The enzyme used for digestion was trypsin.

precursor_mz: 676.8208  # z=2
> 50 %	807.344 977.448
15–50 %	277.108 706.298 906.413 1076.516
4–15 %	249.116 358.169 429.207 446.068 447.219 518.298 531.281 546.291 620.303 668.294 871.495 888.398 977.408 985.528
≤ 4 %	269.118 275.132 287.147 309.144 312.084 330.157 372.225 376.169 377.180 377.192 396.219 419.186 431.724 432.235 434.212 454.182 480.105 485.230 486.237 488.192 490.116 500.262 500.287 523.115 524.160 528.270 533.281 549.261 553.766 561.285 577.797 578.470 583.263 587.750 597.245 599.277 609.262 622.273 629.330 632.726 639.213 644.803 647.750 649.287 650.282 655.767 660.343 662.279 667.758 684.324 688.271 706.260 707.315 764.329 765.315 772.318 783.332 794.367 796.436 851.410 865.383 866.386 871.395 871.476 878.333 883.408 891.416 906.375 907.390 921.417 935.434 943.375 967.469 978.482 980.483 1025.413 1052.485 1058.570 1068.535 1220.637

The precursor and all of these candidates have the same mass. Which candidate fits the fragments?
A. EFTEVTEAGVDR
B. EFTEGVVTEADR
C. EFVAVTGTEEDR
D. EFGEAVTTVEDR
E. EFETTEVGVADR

Answer: C, EFVAVTGTEEDR.

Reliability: 0.99
What each peak is:
y7: 807.344
y9: 977.448
y8: 906.413
y6: 706.298
y10: 1076.516
b4-H2O: 429.207
b4: 447.219
a5: 518.298
b5: 546.291
y8-H2O: 888.398
b6-H2O: 629.330
y3: 419.186